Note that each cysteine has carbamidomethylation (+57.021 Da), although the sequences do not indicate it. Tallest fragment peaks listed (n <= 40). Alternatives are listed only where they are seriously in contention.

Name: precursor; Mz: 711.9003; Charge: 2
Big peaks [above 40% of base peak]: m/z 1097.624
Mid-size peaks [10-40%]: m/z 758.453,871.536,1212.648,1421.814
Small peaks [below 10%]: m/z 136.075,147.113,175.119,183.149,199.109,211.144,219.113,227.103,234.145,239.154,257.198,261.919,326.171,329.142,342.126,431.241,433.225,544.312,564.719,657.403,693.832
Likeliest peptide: PLDPELTILQQR
Probability: 0.99
Runners-up: none in contention
Mods: none; Molecular formula: C63H107N17O20; Calculated mass: 1421.7878 Da; Precursor mass error: -1.3 ppm; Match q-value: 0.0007; Measured neutral mass: 1421.786 Da; Termini: one end was not made by the enzyme; Residues the ladder does not order: P1-L2, P4-E5
Annotated peaks: 175.119 = y1 | 431.241 = y3 | 544.312 = y4 | 657.403 = y5 | 758.453 = y6 | 871.536 = y7 | 1097.624 = y9 | 1212.648 = y10 | 211.144 = b2 | 326.171 = b3 | 183.149 = a2 | 199.109 = PE-CO internal | 227.103 = PE internal | 342.126 = DPE internal

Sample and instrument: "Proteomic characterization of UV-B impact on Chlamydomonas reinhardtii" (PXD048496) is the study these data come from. Sample: Chlamydomonas reinhardtii. The sample: material: cells, membrane-enriched pellet; treatment: UV-B; time: 16 h; medium: High Salt Medium. Proteins were subjected to digestion with trypsin. Instrument: Q Exactive HF.